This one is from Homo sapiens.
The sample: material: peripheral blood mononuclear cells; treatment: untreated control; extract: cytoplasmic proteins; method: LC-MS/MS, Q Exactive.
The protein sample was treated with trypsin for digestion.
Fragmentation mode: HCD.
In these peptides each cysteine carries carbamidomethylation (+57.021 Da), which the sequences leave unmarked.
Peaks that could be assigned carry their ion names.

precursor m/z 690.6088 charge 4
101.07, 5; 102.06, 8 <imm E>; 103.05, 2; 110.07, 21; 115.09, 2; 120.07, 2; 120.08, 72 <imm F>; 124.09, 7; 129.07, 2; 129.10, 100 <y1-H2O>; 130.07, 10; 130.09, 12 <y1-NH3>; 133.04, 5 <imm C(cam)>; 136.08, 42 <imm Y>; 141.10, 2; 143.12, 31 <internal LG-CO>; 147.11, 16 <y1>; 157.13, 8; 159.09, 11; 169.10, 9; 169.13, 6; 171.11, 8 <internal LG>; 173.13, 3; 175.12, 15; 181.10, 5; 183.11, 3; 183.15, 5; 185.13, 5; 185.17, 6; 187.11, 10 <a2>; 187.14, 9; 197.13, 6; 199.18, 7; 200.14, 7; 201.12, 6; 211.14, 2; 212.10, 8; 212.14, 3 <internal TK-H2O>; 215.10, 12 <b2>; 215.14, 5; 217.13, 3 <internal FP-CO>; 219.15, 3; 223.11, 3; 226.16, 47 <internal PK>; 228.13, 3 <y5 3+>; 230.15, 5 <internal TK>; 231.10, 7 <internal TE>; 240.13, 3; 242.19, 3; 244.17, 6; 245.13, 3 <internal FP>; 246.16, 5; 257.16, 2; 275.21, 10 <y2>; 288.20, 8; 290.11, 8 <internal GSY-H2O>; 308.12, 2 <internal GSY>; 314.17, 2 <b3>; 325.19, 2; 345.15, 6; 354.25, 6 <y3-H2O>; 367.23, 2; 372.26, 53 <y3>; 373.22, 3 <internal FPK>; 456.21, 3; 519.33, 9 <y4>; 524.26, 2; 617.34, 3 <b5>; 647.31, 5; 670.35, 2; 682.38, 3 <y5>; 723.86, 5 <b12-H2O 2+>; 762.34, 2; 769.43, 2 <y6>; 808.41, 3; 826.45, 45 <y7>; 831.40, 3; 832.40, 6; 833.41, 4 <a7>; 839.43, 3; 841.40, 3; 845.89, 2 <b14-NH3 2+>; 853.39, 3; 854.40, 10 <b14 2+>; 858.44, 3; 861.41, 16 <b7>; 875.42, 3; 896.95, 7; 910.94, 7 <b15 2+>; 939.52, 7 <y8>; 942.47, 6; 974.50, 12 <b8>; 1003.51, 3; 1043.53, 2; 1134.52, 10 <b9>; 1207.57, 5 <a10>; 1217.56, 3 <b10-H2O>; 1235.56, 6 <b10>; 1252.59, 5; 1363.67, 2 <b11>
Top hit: VDVFREDLCTKTENLLGSYFPKK
Confidence: high, 99%
Modifications: only the fixed ones
Calculated monoisotopic mass: 2758.4000 Da
Backbone bonds with an ion: 17 of 22
Observed mass: 2758.406 Da
Residues the ladder does not order: V1-D2, F4-R5, E6-D7, T12-N14